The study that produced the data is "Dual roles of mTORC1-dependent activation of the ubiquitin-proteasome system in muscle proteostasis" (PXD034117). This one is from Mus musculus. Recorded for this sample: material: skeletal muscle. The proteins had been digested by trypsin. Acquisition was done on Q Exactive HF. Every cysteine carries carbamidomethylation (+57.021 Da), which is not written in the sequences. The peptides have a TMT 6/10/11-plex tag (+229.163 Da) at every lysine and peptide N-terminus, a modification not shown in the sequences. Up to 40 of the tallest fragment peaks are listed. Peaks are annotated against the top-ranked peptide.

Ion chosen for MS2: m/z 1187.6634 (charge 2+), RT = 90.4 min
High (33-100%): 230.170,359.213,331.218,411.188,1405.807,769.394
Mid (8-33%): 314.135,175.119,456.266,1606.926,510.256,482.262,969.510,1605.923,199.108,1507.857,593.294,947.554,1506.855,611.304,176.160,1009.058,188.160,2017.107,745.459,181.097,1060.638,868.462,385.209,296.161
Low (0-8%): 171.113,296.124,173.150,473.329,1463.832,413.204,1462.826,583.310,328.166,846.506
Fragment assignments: 175.119 = y1 | 745.459 = y7 | 846.506 = y8 | 947.554 = y9 | 1060.638 = y10 | 1405.807 = y13 | 1506.855 = y14 | 1605.923 = y15 | 359.213 = b1 | 456.266 = b2 | 769.394 = b5 | 868.462 = b6 | 969.510 = b7 | 331.218 = a1 | 171.113 = internal-PT-CO | 181.097 = internal-PT-H2O | 199.108 = internal-PT | 296.124 = internal-PTD-H2O | 296.161 = internal-PPT | 314.135 = internal-PTD | 411.188 = internal-PPTD | 413.204 = internal-PTDV | 510.256 = internal-PPTDV | 611.304 = internal-PPTDVT | 230.170 = whole tag | 1507.857 = y14 13C | 1606.926 = y15 13C
Hits:
  EPPTDVTPTFLTTGVLSTLR 99%
Molecular formula: C104[13C]4H177N24[15N]O34 | Calculated monoisotopic mass: 2373.2994 Da | Precursor mass error: +5.4 ppm | Cleavages seen: 10 of 19 | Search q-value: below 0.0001 | From protein: GMP synthase [glutamine-hydrolyzing] (Gmps, Q3THK7) | Position in protein: 570-589 | Precursor neutral mass: 2373.312 Da | Order taken from the database: P3-D5, P8-F10, G14-L19